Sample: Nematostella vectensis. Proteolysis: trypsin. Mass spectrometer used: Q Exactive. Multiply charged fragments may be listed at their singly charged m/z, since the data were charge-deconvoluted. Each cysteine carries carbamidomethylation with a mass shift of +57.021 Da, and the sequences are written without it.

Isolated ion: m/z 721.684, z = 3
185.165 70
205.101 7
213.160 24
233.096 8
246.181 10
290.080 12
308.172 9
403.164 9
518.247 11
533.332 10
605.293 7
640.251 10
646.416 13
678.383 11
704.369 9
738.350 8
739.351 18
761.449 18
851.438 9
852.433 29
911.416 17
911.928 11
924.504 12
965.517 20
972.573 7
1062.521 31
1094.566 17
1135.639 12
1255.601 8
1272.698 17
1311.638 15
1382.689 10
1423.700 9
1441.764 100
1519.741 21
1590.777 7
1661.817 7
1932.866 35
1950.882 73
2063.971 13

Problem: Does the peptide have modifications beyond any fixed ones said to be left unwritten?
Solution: No.

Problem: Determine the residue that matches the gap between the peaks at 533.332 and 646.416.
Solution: That is a gap of 113.084, so it matches leucine or isoleucine (L/I) (residue mass 113.084).

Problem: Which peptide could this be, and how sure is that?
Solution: {"VIECAAHAGSDQYDLSSLVK": "confident, 99%"}

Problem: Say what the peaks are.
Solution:
ion	m/z
a2	185.17
b2	213.16
y2	246.18
internal EC	290.08
internal IEC	403.16
y5	533.33
y6	646.42
y7	761.45
y17++	911.42
y8	924.50
y12	1311.64
y13	1382.69
y14	1519.74
y15	1590.78
y16	1661.82
y18-H2O	1932.87
y18	1950.88
y19	2063.97